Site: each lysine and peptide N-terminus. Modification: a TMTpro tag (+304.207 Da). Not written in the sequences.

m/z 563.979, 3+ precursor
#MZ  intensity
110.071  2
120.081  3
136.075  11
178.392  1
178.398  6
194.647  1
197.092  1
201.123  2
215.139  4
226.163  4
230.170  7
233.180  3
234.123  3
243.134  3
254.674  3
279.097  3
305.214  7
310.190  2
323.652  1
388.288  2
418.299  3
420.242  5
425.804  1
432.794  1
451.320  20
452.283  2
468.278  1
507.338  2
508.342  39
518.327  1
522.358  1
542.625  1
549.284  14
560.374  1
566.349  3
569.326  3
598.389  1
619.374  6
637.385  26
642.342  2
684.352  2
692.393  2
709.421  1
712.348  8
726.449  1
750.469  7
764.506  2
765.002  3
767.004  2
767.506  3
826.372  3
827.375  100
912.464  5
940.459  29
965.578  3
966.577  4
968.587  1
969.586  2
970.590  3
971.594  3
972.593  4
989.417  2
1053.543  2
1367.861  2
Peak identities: 451.320 -> y1 +K, 226.163 -> y1²⁺, 508.342 -> y2 +G, 254.674 -> y2²⁺, 637.385 -> y3 +E, 750.469 -> y4 +L, 420.242 -> b1 +D, 549.284 -> b2 +E, 712.348 -> b3 +Y, 827.375 -> b4 +D, 940.459 -> b5 +I, 1053.543 -> b6 +L, 619.374 -> y3-H2O, 310.190 -> y3-H2O²⁺, 684.352 -> a3, 912.464 -> a5, 215.139 -> int(LE-CO), 243.134 -> int(LE), 279.097 -> int(YD), 136.075 -> immonium Y, 305.214 -> intact tag
Sequence: DEYDILEGK
Confidence in the match: very strong, 99%
Chemical formula: C63[13C]14H122N12[15N]4O25
Intensity explained: 76%
Backbone bonds with an ion: 8 of 8
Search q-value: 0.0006
Protein: Cu(2+) suppressing and bleomycin sensitive protein 1 (CUB1, Q08977)
Residues: 200-208
Species: Saccharomyces cerevisiae
Observed mass: 1688.915 Da
Order not shown by the fragments: none

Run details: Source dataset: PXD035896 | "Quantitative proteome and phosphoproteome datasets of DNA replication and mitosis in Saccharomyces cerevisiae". The sample material stems from Saccharomyces cerevisiae. The study profiles proteome and phosphoproteome changes during S-phase progression and mitotic arrest in budding yeast. Triplicate cultures were synchronized in G1 with alpha factor and released into fresh medium (harvested at 30 and 40 min, early and late S-phase) or into nocodazole (harvested at 90 min, mitotic arrest). Samples were multiplexed with TMT isobaric tags. For digestion, trypsin was used. Fragmentation mode: HCD.